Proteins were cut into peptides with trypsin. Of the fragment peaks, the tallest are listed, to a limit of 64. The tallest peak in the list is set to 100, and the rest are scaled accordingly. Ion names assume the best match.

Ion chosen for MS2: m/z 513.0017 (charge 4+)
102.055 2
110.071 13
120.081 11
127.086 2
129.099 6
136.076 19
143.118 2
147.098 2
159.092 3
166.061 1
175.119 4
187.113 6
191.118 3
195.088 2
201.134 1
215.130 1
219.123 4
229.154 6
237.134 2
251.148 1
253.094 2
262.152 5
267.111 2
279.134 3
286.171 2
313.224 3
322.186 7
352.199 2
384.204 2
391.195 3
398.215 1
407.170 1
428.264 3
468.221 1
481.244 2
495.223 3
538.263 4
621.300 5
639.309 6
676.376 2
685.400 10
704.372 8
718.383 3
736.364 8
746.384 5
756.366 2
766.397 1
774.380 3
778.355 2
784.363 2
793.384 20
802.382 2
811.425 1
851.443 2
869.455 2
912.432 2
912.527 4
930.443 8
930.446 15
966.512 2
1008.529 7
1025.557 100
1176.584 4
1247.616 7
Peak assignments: 102.06 immonium E, 110.07 immonium H, 120.08 immonium F, 136.08 immonium Y, 175.12 y1, 262.15 y2, 352.20 b3, 384.20 int FVH, 391.20 y3, 481.24 b4, 538.26 b5, 621.30 b6-H2O, 639.31 b6, 736.36 y6, 756.37 b14++, 774.38 a7, 784.36 b7-H2O, 793.38 y7, 802.38 b7, 912.43 y8-H2O, 930.44 y8, 1176.58 y10, 1247.62 y11
Ranking:
* TIHEGTYAFVHGPTFESR: firm, 99%
Chemical formula: C93H133N25O28 | Precursor error: +1.2 ppm | Cleavages seen: 13 of 17 | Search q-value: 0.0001 | Stretches of unproven order: T1-H3, F9-V10, P13-T14